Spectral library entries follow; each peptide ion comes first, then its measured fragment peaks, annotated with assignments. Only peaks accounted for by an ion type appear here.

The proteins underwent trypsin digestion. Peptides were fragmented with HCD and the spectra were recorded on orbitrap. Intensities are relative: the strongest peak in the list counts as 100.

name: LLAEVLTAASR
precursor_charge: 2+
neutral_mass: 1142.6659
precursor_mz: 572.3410
moz: [175.119,199.181,227.175,262.150,298.214,314.172,333.188,404.227,413.239,427.253,505.272,618.357,717.424,846.460,917.500]
int: [10,100,64,5,14,9,7,14,7,11,38,47,29,21,48]
ion: ["y1","a2","b2","y2","b3","int. LAE","y3","y4","int. LAEV","b4","y5","y6","y7","y8","y9"]
Confidence: 99%

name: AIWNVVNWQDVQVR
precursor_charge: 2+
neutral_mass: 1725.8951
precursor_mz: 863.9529
moz: [157.134,159.092,175.120,185.129,214.119,244.095,274.187,301.129,371.207,400.198,402.250,468.228,485.251,501.314,567.299,584.313,616.336,727.368,744.406,763.383,855.432,930.488,1027.495,1044.520,1126.552,1143.594,1208.594,1242.664,1356.702]
int: [14,65,19,10,6,5,6,36,8,23,23,8,28,18,16,28,14,6,34,8,8,42,9,96,6,100,7,27,21]
ion: ["a2","W immonium","y1","b2","int. NV","int. QD","y2","int. WN","b3","int. WNV","y3","b4-NH3","b4","y4","b5-NH3","b5","y5","y6-NH3","y6","y12-NH3 2+","prec-NH3 2+","y7","y8-NH3","y8","y9-NH3","y9","b10-H2O","y10","y11"]
Confidence: 99%